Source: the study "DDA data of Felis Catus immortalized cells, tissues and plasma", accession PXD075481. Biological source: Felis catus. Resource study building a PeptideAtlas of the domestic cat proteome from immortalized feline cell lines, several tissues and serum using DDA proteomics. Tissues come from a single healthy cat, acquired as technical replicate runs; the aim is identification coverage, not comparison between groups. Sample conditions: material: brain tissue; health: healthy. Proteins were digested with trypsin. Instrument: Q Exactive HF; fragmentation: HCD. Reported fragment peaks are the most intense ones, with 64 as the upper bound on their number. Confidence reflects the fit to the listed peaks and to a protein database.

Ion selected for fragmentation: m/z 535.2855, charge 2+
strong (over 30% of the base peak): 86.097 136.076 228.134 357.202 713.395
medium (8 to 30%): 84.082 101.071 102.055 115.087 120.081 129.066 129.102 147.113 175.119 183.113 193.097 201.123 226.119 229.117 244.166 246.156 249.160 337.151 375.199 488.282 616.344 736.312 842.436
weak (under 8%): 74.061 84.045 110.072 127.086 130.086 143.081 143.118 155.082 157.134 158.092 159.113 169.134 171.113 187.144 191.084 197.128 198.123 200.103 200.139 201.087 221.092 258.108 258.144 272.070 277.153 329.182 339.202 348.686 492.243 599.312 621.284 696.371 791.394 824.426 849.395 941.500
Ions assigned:
mz,ion
84.045,imm E-H2O
86.097,imm L/I
101.071,a2
102.055,imm E
129.066,b2
143.118,internal AV-CO
158.092,y1-NH3
171.113,internal AV
175.119,y1
198.123,internal PQ-CO
200.139,a3
201.087,internal EA
201.123,internal VE-CO
226.119,internal PQ
228.134,b3
229.117,internal VE
246.156,y2
339.202,internal PQL
348.686,y6-NH3^2
357.202,y6^2
375.199,y3
488.282,y4
599.312,y5-NH3
616.344,y5
696.371,y6-NH3
713.395,y6
842.436,y7
941.500,y8
Best candidate: GAVEPQLEAR
Certainty: secure
Lower-ranked matches: nothing close
Modified residues: none
Chemical formula: C45H76N14O16
Monoisotopic mass: 1068.5564 Da
Error: +0.1 ppm
Bonds covered: 8 of 9
From protein: Calponin-homology (CH) domain-containing protein (FLNA, A0ABI7VSR4)
Residues: 428-437
Taxon: Felis catus
Precursor neutral mass: 1068.556 Da
Order not fixed by the main ion series: G1-A2